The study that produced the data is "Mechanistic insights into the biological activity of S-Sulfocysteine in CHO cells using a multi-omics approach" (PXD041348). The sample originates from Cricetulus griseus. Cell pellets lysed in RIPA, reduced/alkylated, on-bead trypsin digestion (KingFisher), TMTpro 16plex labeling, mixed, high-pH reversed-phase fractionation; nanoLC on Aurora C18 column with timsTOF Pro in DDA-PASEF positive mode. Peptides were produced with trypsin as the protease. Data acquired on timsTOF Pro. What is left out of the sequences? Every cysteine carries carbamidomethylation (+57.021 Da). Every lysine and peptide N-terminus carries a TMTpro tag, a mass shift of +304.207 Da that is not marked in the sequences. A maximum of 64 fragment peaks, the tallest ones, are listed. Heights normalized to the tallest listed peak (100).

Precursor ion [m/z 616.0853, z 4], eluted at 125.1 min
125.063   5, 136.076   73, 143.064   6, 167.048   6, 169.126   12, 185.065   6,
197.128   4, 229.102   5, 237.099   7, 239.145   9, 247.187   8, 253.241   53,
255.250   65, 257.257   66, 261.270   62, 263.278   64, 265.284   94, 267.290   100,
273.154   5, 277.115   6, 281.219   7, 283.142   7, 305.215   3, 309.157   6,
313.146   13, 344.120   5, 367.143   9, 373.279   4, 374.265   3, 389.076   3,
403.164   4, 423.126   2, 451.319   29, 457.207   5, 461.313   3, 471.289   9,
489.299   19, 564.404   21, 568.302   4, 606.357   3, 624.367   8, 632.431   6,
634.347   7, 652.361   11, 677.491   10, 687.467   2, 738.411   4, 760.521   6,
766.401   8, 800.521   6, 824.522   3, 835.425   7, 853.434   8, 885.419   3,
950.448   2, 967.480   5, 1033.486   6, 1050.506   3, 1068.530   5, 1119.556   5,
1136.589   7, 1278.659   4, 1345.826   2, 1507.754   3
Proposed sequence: PSYNSNTLNNDIM[Oxidation]LIK (0.99)
Modifications: oxidation on M13 | Precursor mass error: -2.4 ppm | Intensity explained: 26% | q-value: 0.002 | Source protein: Serine protease 1 (PRSS1, P00760) | Organism: Bos taurus | Termini: one end was not made by the enzyme
Marked peaks: 136.08 = immonium Y, 451.32 = y1, 564.40 = y2, 489.30 = b2, 652.36 = b3, 677.49 = y3, 471.29 = b2-H2O, 766.40 = b4, 853.43 = b5, 624.37 = a3, 634.35 = b3-H2O, 835.43 = b5-H2O, 760.52 = y4-CH4SO, 344.12 = int NND, 1068.53 = b7, 457.21 = int LNND, 967.48 = b6, 738.41 = a4, 824.52 = y4, 305.22 = tag ion, 950.45 = b6-NH3